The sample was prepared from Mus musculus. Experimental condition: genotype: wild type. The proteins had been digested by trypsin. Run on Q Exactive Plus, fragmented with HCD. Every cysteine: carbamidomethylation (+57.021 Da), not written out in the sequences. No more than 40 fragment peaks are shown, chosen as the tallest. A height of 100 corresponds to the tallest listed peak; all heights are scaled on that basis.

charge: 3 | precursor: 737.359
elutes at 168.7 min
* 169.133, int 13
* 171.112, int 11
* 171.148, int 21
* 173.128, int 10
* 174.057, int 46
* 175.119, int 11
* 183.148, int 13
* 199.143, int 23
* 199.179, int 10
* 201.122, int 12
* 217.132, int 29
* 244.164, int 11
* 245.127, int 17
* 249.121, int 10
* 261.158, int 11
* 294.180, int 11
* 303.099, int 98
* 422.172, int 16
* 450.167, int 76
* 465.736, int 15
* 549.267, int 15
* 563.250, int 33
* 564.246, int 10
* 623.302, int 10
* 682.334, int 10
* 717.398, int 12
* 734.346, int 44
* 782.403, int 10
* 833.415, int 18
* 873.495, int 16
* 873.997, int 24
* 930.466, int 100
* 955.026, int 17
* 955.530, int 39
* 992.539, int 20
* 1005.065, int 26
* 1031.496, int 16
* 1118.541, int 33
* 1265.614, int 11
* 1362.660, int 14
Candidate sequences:
#1 [Carbamyl]-MEFLLGNPFSTPVGQCLEK	30%
#2 something else	70%
Measured neutral mass: 2209.055 Da
Labelled peaks: 465.736 = y8^2+, 549.267 = y4, 564.246 = b4, 734.346 = b6, 833.415 = y7, 930.466 = y8, 1118.541 = y10, 1265.614 = y11, 1362.660 = y12